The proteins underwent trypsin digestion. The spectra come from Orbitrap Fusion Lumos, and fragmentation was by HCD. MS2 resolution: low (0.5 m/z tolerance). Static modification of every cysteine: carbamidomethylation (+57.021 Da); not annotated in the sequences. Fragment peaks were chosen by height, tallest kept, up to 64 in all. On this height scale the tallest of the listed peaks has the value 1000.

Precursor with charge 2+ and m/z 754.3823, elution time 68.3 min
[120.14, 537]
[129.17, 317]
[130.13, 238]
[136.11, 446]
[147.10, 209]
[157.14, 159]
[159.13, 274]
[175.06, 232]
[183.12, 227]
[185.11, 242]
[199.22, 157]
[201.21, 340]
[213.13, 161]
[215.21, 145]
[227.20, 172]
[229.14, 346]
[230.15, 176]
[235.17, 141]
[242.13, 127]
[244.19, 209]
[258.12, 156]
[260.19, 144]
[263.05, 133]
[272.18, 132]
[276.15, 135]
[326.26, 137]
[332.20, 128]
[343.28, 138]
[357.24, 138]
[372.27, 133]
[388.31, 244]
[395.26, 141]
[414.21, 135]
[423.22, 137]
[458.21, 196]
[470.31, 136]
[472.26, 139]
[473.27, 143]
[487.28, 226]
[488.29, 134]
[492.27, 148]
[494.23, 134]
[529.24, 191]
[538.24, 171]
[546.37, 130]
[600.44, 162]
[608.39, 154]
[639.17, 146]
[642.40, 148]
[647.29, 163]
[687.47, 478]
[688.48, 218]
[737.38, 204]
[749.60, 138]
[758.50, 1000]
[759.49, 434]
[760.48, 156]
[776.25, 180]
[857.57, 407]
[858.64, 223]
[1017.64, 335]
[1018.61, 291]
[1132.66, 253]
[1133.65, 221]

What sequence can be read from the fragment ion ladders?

Taking the precursor at m/z 754.3823 with its charge of 2+, we get a neutral mass of 1506.750 Da.

y fragments, read from the C-terminus, starting with one water and one proton (19.018):
y1 175.06: +156.04 = R
y 388.31: +213.25 = a gap (could be G + R, or N + V, in either order)
y 487.28: +98.97 = V
y 600.44: +113.16 = L/I
y 687.47: +87.03 = S
y 758.50: +71.03 = A
y 857.57: +99.07 = V
y 1017.64: +160.07 = C(+57.02)
y 1132.66: +115.02 = D
Whole peptide (MH+) minus the last y ion: 375.10 = residues left unassigned

That gives <gap 375.10>DCVASLV<gap 213.25>R; these steps do not settle the rest. Mass does not tell L from I, so L stands for either.

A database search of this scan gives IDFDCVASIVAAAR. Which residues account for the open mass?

IDF weighs 375.179, for the gap of 375.10.
AAA weighs 213.111, for the gap of 213.25.
The peptide's calculated mass is 1506.750 Da.

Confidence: 99%
Peak annotations: immonium F = 120.14, y1-18 = 157.14, y1 = 175.06, a2 = 201.21, b2 = 229.14, y4 = 388.31, y5-17 = 470.31, b4-18 = 473.27, y5 = 487.28, y6 = 600.44, y7 = 687.47, y7+i = 688.48, y8 = 758.50, y8+i = 759.49, y9 = 857.57, y9+i = 858.64, y10 = 1017.64, y11 = 1132.66, y11+i = 1133.65